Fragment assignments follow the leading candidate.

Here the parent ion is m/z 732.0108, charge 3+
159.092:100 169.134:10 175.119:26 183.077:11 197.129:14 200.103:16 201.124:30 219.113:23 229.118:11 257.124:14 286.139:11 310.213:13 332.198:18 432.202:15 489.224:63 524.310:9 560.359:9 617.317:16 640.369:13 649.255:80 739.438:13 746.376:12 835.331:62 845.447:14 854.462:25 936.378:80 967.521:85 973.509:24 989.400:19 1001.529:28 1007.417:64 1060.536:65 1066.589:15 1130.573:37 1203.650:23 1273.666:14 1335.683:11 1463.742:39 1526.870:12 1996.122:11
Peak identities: 159.09 -> W immonium; 936.38 -> y7; 649.26 -> y5; 1007.42 -> y8; 489.22 -> y4; 835.33 -> y6; 1001.53 -> b9; 175.12 -> y1; 854.46 -> b8; 989.40 -> y8-18; 432.20 -> y3; 197.13 -> int. PV; 640.37 -> b6; 310.21 -> int. PVL; 739.44 -> b7; 169.13 -> int. PV-28; 524.31 -> int. PVLVD
Suggested sequence: SDKPVLVDFWATWC(cam)GPC(cam)R, 0.99
Chemical formula: C99H144N26O27S2 | Monoisotopic mass: 2193.0136 Da | Backbone bonds with an ion: 11 of 17 | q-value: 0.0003 | Protein match: Thioredoxin (trxA2, A0ABY3Z3H4) | Position in protein: 20-37 | Neutral mass: 2193.011 Da

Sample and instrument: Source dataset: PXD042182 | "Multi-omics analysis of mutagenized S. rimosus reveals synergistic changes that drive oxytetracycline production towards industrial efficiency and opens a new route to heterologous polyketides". The sample originates from Streptomyces rimosus subsp. rimosus. Experimental condition: material: cells. Protein digestion was performed with trypsin. Spectra were acquired on Q Exactive HF. Multiply charged fragments may be listed at their singly charged m/z, since the data were charge-deconvoluted.